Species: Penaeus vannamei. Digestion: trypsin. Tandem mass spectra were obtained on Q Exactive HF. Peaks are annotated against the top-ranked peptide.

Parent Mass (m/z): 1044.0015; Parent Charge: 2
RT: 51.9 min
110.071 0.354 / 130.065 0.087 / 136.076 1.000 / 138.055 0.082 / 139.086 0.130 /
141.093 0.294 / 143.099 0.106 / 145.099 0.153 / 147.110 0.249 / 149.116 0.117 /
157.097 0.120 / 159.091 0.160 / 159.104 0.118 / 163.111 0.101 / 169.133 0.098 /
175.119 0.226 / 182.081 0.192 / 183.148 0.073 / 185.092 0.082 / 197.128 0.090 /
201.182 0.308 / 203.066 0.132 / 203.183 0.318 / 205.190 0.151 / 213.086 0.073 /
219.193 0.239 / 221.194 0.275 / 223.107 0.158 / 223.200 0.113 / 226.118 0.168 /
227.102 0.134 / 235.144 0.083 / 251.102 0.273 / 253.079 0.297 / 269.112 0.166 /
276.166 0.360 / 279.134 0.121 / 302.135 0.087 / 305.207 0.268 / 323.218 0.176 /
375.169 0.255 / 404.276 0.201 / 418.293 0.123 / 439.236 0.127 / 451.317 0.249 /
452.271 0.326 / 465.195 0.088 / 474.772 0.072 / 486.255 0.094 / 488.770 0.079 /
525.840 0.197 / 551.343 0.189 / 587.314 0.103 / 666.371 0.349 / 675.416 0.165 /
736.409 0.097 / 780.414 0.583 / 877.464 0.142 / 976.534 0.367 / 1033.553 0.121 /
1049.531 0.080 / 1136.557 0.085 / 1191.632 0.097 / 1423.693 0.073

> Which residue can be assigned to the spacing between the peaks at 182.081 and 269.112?
Observed 87.031, residue mass 87.032, matched to serine (S).

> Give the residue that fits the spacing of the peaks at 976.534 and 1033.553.
Gap: 57.019 | Match: glycine (G) | Residue mass: 57.021

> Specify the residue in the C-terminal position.
Y (tyrosine).

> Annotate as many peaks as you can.
182.081: y1 +Y, 269.112: y2 +S, 452.271: b1 +(itraq8)-F, 551.343: b2 +V, 666.371: b3 +D, 780.414: b4 +N, 877.464: b5 +P, 976.534: b6 +V, 1033.553: b7 +G, 1191.632: b9 +TG, 251.102: y2-H2O, 465.195: y4-H2O, 1423.693: b11-H2O, 302.135: int VDS, 136.076: immonium Y

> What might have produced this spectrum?
(itraq8)-FVDNPVGTGYSYVDSY (very high, 99%)